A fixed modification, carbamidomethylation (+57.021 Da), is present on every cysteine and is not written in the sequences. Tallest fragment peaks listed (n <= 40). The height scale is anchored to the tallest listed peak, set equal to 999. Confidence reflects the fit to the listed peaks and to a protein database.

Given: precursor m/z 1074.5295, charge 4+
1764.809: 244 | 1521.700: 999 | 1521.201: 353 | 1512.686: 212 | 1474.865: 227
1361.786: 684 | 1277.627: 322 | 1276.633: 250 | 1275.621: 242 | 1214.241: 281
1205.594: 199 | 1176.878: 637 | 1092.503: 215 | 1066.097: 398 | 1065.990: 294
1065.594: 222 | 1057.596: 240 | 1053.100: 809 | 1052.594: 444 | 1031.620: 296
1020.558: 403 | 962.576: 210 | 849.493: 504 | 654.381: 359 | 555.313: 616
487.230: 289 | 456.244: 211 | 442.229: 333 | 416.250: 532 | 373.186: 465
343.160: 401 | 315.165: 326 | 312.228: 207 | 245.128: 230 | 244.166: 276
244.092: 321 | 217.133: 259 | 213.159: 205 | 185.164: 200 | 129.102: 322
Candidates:
1. AGDVVLVIPFQNPEEQDEGWLMGVKESDWNQHKELEK selected as M+1: 45%
2. AGDVVLVIPFQN[Deamidated]PEEQDEGWLMGVKESDWNQHKELEK: 5%
Observed mass: 4294.089 Da (M+1 peak)
Fragment annotation (top candidate): 1521.201 [y25²⁺], 1214.241 [y30³⁺], 244.092 [b3], 343.160 [b4], 442.229 [b5], 555.313 [b6], 654.381 [b7], 129.102 [y1-H2O], 1512.686 [y25-NH3²⁺], 315.165 [a4], 312.228 [internal VVL], 373.186 [internal PFQ], 487.230 [internal PFQN], 1521.700 [y25²⁺ M+1]

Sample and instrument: The sample analysed here came from Homo sapiens. Experimental condition: clinical group: histologically normal; time: adult; material: natural killer cells; extract: basic reversed-phase peptide fractionation; method: basic reversed-phase fractionation, LTQ Orbitrap Elite; fraction: 15. The proteins underwent trypsin digestion. The fragmentation method was HCD.